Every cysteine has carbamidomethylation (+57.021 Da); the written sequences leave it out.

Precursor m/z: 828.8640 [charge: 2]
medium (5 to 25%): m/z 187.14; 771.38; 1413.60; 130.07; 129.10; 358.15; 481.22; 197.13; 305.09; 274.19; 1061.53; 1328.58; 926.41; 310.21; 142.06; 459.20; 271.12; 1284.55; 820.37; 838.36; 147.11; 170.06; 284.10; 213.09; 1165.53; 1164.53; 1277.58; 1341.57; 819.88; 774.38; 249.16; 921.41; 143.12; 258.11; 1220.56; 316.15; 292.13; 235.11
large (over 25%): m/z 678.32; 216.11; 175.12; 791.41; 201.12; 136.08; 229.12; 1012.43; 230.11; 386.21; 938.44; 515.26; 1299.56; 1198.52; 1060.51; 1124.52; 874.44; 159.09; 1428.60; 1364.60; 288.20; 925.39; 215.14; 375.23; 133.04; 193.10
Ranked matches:
  VESGCWM[+15.9949]LYERPN 50%
  VESGCWM[+15.9949]IYERPN 50%
I/L variants: identical fragment masses.
Precursor neutral mass: 1655.713 Da
Peak annotations (top candidate): {"678.32": "y5", "791.41": "y6", "201.12": "a2", "136.08": "imm. Y", "229.12": "b2", "230.11": "y2", "386.21": "y3", "938.44": "y7", "515.26": "y4", "1124.52": "y8", "874.44": "y7-CH4SO", "159.09": "imm. W", "1428.60": "y11", "1364.60": "y11-CH4SO", "133.04": "imm. C(cam)", "305.09": "int. SGC", "1284.55": "y9", "213.09": "y2-NH3", "1341.57": "y10", "774.38": "y6-NH3", "921.41": "y7-NH3", "1220.56": "y9-CH4SO", "316.15": "b3"}

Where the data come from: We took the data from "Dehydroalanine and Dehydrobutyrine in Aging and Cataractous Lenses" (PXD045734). Derived from Homo sapiens. Experimental condition: material: lens fiber cells; extract: urea-insoluble fraction; lens region: inner nucleus. The protein sample was treated with trypsin for digestion. Instrument used: Q Exactive. Fragmentation used: HCD.